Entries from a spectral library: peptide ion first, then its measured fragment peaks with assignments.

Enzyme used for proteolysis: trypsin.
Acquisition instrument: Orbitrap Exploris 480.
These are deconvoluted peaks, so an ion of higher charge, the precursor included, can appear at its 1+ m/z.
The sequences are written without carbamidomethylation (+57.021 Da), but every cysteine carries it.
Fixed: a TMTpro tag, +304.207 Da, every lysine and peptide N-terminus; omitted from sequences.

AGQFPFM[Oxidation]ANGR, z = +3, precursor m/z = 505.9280
'110.0709': 9
'120.0804': 100 = imm. F
'141.7641': 6
'155.1315': 5
'159.9639': 6
'171.8638': 9
'175.1183': 13 = y_1
'189.0676': 6
'199.5215': 6
'207.4356': 6
'216.3108': 7
'217.1329': 18
'227.0830': 59
'284.1455': 6
'287.1988': 6
'321.2083': 16
'376.2512': 22 = b_1
'433.2717': 24 = b_2
'450.2995': 19
'451.3203': 7
'500.2562': 24 = prec-17^3+
'510.9486': 6
'533.3370': 8 = a_3
'561.3303': 58 = b_3
'562.6197': 7
'564.2560': 7 = y_5
'592.2420': 7
'615.4178': 5
'630.7929': 6
'647.3260': 20 = y_6-64
'649.1645': 6
'666.4383': 9
'711.3228': 14 = y_6
'744.3768': 35 = y_7-64
'808.3741': 10 = y_7
'815.7039': 7
'832.3331': 7
'1020.5396': 6
'1294.8121': 6
Certainty: confident, 99%

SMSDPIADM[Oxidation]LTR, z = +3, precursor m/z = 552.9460
'110.0708': 9
'116.0702': 9
'120.0804': 9
'136.0753': 91
'156.0764': 10
'175.1186': 13 = y_1
'183.1487': 23
'185.0916': 4
'196.0599': 6
'210.0248': 6
'216.1682': 4
'217.1363': 4
'219.1123': 5
'227.0780': 15
'230.1696': 11
'233.1279': 6
'267.1152': 4
'276.1662': 5 = y_2
'305.2136': 39 = cleaved tag
'323.2243': 5
'374.2357': 4
'388.2867': 24
'389.1810': 8
'389.2496': 5 = y_3
'392.2453': 20 = b_1
'406.2612': 5
'410.2112': 4
'411.7020': 5
'420.2405': 8
'446.2179': 5
'451.3189': 23
'461.3035': 14
'469.2319': 5
'472.2867': 20 = y_4-64
'475.2825': 4
'519.3087': 10
'523.2852': 14 = b_2
'536.2840': 5 = y_4
'546.3919': 5
'564.4025': 8
'566.2906': 8
'574.3877': 6
'576.3655': 9
'587.3129': 14 = y_5-64
'592.3074': 8 = b_3-18
'610.3174': 6 = b_3
'634.3354': 19
'637.3285': 11
'651.3115': 7 = y_5
'658.3501': 62 = y_6-64
'677.4318': 5
'707.3314': 5 = b_4-18
'708.3649': 5
'722.3474': 34 = y_6
'725.3436': 100 = b_4
'748.3782': 26
'771.4323': 14 = y_7-64
'791.4194': 5
'801.4045': 8
'819.4149': 30
'835.4333': 6 = y_7
'868.4866': 11 = y_8-64
'909.4404': 4
'982.4773': 6
Certainty: confident, 99%

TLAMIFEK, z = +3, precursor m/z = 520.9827
'111.0436': 4
'120.0804': 32 = imm. F
'174.2919': 1
'187.7519': 1
'188.1229': 1
'197.9224': 2
'213.0889': 1
'213.6312': 1
'227.0801': 17
'230.1693': 6
'249.1227': 4 = int(FE-28)
'256.6380': 1
'261.1305': 4
'261.5669': 1
'261.6993': 1
'262.6351': 1
'277.1174': 3 = int(FE)
'295.1931': 2
'305.2137': 2 = cleaved tag
'313.9853': 1
'321.2082': 7
'325.3497': 1
'349.1827': 4
'361.2403': 5
'393.2086': 5
'404.3114': 2
'406.2610': 5 = b_1
'410.0403': 1
'435.9496': 1
'451.3190': 28 = y_1
'499.2535': 3
'519.3445': 10 = b_2
'562.3525': 3 = y_2-18
'562.3857': 4 = a_3
'580.3610': 18 = y_2
'590.3818': 48 = b_3
'613.6870': 1
'693.4316': 2 = a_4
'721.4222': 38 = b_4
'727.4291': 16 = y_3
'804.4254': 2
'834.5043': 4 = b_5
'847.4437': 2
'848.4526': 4
'892.4793': 7
'936.5023': 2
'1024.5583': 2
'1041.5229': 100
Certainty: confident, 99%

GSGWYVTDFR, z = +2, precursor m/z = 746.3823
'110.0707': 4
'112.0864': 3 = imm. R-17
'115.0861': 3
'116.0701': 2
'120.0804': 7 = imm. F
'136.0751': 7 = imm. Y
'157.1077': 1 = y_1-18
'158.0918': 4 = y_1-17
'159.0912': 3 = imm. W
'175.1183': 15 = y_1
'190.0968': 3
'203.1016': 2
'227.0809': 7
'230.1681': 10
'232.1764': 1
'235.1434': 2
'305.1594': 7 = y_2-17
'305.2136': 3 = cleaved tag
'322.1861': 96 = y_2
'345.2234': 6
'362.2349': 2 = b_1
'376.2505': 2
'390.3019': 1
'418.2978': 1
'437.2126': 3 = y_3
'449.2662': 2 = b_2
'451.3188': 3
'471.3552': 1
'506.2880': 2 = b_3
'533.3439': 1
'637.3267': 2 = y_5
'664.3719': 4 = a_4
'692.3665': 11 = b_4
'699.3048': 1
'798.3719': 1
'800.3893': 1 = y_6
'827.4349': 2 = a_5
'855.4289': 11 = b_5
'921.8293': 1
'954.4963': 4 = b_6
'1014.4486': 2
'1043.4823': 1 = y_8
'1116.6176': 1
'1170.5717': 9 = b_8
'1187.5413': 1
'1262.5900': 4
'1262.7023': 2
'1292.6006': 2
'1304.6831': 1
'1314.5919': 2
'1318.6051': 13
'1331.6112': 18
'1332.7322': 2
'1335.6248': 100
'1335.7419': 17
'1364.6256': 3
'1449.8235': 1
'1491.7540': 25 = prec
Certainty: confident, 99%